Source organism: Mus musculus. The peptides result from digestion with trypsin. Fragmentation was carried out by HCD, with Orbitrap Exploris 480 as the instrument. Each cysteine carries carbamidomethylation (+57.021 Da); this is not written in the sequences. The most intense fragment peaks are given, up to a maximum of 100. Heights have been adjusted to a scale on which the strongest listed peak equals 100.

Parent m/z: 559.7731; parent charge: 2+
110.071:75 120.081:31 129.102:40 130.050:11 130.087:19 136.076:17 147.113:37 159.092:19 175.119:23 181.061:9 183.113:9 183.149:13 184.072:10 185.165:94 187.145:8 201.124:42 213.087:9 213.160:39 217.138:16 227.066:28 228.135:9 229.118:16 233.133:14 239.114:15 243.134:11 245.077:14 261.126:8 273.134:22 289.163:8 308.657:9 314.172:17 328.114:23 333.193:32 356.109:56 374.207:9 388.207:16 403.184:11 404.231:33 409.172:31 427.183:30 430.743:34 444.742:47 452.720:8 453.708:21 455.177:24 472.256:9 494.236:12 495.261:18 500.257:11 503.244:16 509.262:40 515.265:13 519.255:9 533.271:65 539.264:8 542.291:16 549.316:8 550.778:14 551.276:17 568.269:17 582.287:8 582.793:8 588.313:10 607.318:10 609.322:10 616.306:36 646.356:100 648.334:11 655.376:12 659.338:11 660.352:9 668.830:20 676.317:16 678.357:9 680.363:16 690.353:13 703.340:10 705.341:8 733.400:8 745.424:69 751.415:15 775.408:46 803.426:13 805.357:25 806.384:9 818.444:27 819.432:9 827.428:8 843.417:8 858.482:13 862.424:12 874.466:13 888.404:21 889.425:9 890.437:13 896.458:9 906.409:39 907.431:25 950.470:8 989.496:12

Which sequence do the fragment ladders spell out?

Neutral mass 1117.532 Da (precursor m/z 559.7731, 2+).

y ladder as read from the C-terminus, with water plus a proton (19.018) as the base:
y1 147.113: +128.095 = K
y2 333.193: +186.080 = W
y3 404.231: +71.038 = A
y4 533.271: +129.040 = E
y5 646.356: +113.085 = L/I
y6 745.424: +99.068 = V
y7 874.466: +129.042 = E
y8 989.496: +115.030 = possibly D
Last y ion to MH+: 129.04 = E

The steps fix E<115.030>EVLEAWK, where a mass stands for residues that they leave open. L is written for L/I.

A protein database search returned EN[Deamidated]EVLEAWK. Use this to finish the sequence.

115.030 Da is N[Deamidated], whose residues add up to 115.027.
Whole peptide: calculated 1117.529 Da, measured 1117.532.

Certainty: 99%
Peak labels: y1-H2O at 129.102, y1-NH3 at 130.087, y1 at 147.113, W immonium at 159.092, b2-H2O at 227.066, b2 at 245.077, internal-LEA at 314.172, y2 at 333.193, b3-H2O at 356.109, y3 at 404.231, b4-H2O at 455.177, y4-H2O at 515.265, y4 at 533.271, y5 at 646.356, y6 at 745.424, y7 at 874.466, y8 at 989.496